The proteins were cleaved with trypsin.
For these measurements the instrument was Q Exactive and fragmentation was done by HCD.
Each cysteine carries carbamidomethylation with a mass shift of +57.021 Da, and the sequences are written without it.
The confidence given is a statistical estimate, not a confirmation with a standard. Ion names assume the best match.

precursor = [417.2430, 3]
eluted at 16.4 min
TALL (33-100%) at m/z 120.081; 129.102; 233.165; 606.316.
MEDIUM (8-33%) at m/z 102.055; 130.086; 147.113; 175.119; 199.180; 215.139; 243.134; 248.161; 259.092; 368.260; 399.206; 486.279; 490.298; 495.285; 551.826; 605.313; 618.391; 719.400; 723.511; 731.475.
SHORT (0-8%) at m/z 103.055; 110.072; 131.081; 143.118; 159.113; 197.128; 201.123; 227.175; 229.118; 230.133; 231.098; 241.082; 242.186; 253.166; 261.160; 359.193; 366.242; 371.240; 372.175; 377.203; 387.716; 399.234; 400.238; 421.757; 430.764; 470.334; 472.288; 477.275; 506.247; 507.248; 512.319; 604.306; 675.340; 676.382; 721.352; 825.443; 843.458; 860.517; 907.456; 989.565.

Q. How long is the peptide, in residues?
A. 11 residues.

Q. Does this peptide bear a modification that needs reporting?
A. No modifications to list.

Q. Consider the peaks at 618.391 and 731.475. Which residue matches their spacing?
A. Peak-to-peak difference 113.084; matches leucine or isoleucine (L/I), residue mass 113.084.

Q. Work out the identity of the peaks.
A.
  147.113 y1
  490.298 y5
  618.391 y6
  731.475 y7
  366.242 y7(2+)
  860.517 y8
  430.764 y8(2+)
  989.565 y9
  495.285 y9(2+)
  551.826 y10(2+)
  261.160 b2
  129.102 y1-H2O
  130.086 y1-NH3
  472.288 y5-H2O
  421.757 y8-H2O(2+)
  486.279 y9-H2O(2+)
  233.165 a2
  215.139 int(IE-CO)
  231.098 int(EE-CO)
  241.082 int(EE-H2O)
  242.186 int(LK)
  243.134 int(IE)
  259.092 int(EE)
  372.175 int(IEE)
  102.055 immonium E
  120.081 immonium F

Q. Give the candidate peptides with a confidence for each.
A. FIEELKGGTKK
Match probability: 99%

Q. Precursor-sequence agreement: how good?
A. Calculated m/z: 417.2432; error: -0.5 ppm.

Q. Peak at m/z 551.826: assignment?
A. The peak at m/z 551.826 comes from y10(2+), that is, the last 10 residues (IEELKGGTKK), charge 2+.

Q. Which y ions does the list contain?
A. y1, y5, y6, y7, y8, y9 and y10.

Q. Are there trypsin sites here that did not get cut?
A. Missed cleavages: 2; C-terminal to K6 and K10.